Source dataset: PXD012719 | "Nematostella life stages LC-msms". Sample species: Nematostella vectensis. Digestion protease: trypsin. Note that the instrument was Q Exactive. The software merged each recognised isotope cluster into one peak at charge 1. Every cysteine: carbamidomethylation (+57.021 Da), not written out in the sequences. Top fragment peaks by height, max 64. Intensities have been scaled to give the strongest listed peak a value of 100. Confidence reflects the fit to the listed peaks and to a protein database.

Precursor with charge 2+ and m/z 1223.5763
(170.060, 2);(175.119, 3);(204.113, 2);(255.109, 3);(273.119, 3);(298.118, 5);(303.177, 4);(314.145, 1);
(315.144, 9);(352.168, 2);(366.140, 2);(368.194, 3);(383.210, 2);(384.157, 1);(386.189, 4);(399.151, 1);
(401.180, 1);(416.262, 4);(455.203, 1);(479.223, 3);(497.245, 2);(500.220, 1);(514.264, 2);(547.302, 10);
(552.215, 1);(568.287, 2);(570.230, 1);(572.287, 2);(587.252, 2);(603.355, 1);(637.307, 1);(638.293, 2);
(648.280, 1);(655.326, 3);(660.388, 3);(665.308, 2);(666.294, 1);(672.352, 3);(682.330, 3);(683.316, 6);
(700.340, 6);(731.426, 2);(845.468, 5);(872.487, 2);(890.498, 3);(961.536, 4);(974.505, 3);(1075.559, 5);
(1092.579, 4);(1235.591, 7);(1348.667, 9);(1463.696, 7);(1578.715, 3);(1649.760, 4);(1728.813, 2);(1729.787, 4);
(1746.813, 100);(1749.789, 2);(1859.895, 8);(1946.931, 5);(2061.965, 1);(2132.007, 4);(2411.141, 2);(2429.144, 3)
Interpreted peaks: 1746.813 y15; 547.302 y4; 1348.667 y11; 315.144 b2; 1859.895 y16; 1235.591 y10; 1463.696 y12; 683.316 b6-NH3; 700.340 b6; 298.118 b2-NH3; 845.468 y7; 1946.931 y17; 1075.559 y9; 1729.787 y15-NH3; 416.262 y3; 2132.007 y19; 1649.760 y14; 303.177 y2; 660.388 y5; 175.119 y1; 255.109 internal-ANS-H2O; 682.330 b6-H2O; 273.119 internal-ANS; 1578.715 y13; 974.505 y8; 731.426 y6; 1728.813 y15-H2O; 587.252 b5; 314.145 internal-QAN; 399.151 internal-PADD; 570.230 b5-NH3; 500.220 b4; 401.180 internal-QANS
Interpretation: WQANSLPADDLCTENAIMLQR
Match probability: 99%
Other contenders: none
Calculated mass: 2445.1417 Da | Precursor error: -1.5 ppm | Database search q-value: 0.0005 | Source protein: Dynein heavy chain, cytoplasmic (NEMVEDRAFT_v1g241316, A7RXA1) | Protein positions: 3562-3582 | Measured neutral mass: 2445.138 Da | Stretches of unproven order: W1-Q2, A3-N4